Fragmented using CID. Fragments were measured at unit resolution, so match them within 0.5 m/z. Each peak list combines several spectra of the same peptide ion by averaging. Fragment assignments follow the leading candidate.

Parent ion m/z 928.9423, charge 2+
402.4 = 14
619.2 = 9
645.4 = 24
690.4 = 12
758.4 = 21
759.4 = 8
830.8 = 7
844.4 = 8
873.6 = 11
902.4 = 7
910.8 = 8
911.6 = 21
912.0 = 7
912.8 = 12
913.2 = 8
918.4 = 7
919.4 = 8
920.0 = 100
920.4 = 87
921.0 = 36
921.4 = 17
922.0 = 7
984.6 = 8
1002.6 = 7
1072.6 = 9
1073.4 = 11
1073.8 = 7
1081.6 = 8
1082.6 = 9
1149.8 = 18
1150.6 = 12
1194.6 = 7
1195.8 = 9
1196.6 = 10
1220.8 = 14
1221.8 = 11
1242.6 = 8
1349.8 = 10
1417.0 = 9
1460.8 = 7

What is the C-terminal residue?
Arginine [R].

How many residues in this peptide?
16 residues in total.

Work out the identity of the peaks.
920.0 is prec-18^2; 645.4 is y6; 1149.8 is y10; 1220.8 is y11; 402.4 is y3; 690.4 is b6-18; 1221.8 is y11 M+1; 873.6 is y8; 1349.8 is y12; 1082.6 is b9-17; 984.6 is b8; 1081.6 is b9-18; 1002.6 is y9; 1194.6 is b10-18; 1460.8 is y13-17

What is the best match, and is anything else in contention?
{"EHLQEAFEDLGADNLR": "99%"}

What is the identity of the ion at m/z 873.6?
The peak at m/z 873.6 is the ion y8, which here means the last 8 residues (DLGADNLR), charge 1+.

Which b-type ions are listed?
b8.